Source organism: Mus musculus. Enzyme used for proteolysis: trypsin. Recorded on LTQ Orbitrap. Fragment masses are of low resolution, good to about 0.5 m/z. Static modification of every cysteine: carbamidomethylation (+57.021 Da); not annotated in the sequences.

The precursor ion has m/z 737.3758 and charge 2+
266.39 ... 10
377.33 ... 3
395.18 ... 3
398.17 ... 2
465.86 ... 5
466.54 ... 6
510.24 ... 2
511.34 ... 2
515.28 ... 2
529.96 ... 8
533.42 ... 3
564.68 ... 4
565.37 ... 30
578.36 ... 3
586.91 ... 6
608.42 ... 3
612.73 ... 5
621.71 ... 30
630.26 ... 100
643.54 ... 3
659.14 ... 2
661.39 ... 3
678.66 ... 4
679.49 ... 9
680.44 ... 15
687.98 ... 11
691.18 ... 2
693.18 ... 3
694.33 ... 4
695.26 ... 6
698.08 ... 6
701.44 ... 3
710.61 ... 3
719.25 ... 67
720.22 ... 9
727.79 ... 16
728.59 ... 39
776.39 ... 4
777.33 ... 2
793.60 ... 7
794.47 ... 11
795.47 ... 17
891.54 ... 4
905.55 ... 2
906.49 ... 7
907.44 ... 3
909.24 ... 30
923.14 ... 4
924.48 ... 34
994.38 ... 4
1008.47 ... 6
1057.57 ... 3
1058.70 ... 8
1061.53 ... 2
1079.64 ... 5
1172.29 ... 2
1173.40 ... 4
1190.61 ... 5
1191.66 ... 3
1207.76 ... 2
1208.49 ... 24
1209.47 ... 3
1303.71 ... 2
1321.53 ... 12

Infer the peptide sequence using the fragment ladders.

Precursor m/z 737.3758, charge 2+, neutral mass 1472.737 Da.

In the y series, reading runs from the C-terminus and begins at water plus a proton (19.018):
y2 266.39: +247.37 = a gap (could be C(+57.02) + S, in either order)
y3 395.18: +128.79 = E
y4 466.54: +71.36 = A
y5 565.37: +98.83 = V
y6 680.44: +115.07 = D
y7 795.47: +115.03 = D
y8 924.48: +129.01 = E
y? 1058.70: +134.22 = a gap of unknown composition
Subtracting the last y ion from MH+: 415.04 = a gap of unknown composition

The b series goes from the N-terminus, and its starting value is a proton (1.007):
b? 679.49: +678.48 = a gap of unknown composition
b? 794.47: +114.98 = D
b? 909.24: +114.77 = D
b? 1008.47: +99.23 = V
b? 1079.64: +71.17 = A
b? 1208.49: +128.85 = E
b? 1321.53: +113.04 = L/I
From the end of the b ladder to the whole peptide (MH+, less water): 134.20 = a gap of unknown composition

From these steps alone: {415.04}{134.22}EDDVAEL{134.20}. Mass does not tell L from I, so L stands for either.

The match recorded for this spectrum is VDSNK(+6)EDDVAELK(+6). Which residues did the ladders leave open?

VDSN weighs 415.170, for the gap of 415.04.
K(+6) weighs 134.115, for the gap of 134.22.
K(+6) weighs 134.115, for the gap of 134.20.
Calculated mass 1472.740 Da; observed 1472.737 Da.

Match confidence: 99%
Fragment assignments:
266.39  y2
395.18  y3
466.54  y4
565.37  y5
680.44  y6
795.47  y7
924.48  y8
1058.70  y9
529.96  y9++
586.91  y10++
630.26  y11++
687.98  y12++
679.49  b6
794.47  b7
909.24  b8
1008.47  b9
1079.64  b10
1208.49  b11
1321.53  b12
377.33  y3-H2O
906.49  y8-H2O
533.42  b5-NH3
661.39  b6-H2O
776.39  b7-H2O
891.54  b8-H2O
1061.53  b10-H2O
1190.61  b11-H2O
1303.71  b12-H2O
728.59  parent-H2O++
1209.47  b11 iso1